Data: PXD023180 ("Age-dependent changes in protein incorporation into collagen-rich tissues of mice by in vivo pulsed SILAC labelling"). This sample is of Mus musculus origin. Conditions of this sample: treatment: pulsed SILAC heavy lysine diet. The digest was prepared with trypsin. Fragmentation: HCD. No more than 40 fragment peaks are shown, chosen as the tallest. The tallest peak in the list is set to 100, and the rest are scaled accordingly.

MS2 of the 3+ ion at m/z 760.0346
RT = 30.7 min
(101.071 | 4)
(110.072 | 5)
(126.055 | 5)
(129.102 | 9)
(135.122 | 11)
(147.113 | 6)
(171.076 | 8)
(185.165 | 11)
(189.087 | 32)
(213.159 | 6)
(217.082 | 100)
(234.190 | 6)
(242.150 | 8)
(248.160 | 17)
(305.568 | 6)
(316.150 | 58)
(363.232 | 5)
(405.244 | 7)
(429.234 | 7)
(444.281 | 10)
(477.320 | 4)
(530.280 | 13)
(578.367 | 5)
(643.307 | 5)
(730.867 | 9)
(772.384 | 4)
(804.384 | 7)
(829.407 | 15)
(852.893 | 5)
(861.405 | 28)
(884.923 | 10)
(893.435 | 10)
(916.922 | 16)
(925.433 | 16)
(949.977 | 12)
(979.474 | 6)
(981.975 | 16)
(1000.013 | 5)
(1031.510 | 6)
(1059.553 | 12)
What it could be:
* SEVLQNM(ox)C(cam)QIGSSNRNPVTK: 99%
Modified residues: oxidation on M7 and carbamidomethylation on C8
Calculated monoisotopic mass: 2277.0842 Da
Mass error: -1.0 ppm
Cleavages seen: 10 of 19
Protein: Fibrillin-1 (Fbn1, Q61554)
Protein positions: 2343-2362
Organism: Mus musculus
Residues whose order the peaks leave open: S1-E2, C8-I10, G11-N16, P17-V18
Matched peaks:
mz,ion
101.071,imm Q
129.102,y1-H2O
147.113,y1
185.165,VL-CO internal
189.087,a2
213.159,VL internal
217.082,b2
242.150,LQ internal
248.160,y2
316.150,b3
429.234,b4
444.281,y4
530.280,y10++
730.867,y13++
772.384,y14-CH4SO++
804.384,y14++
829.407,y15-CH4SO++
852.893,y15-NH3++
861.405,y15++
893.435,y16-CH4SO++
916.922,y16-NH3++
925.433,y16++
949.977,y17-CH4SO++
981.975,y17++
1031.510,y18++
1059.553,y10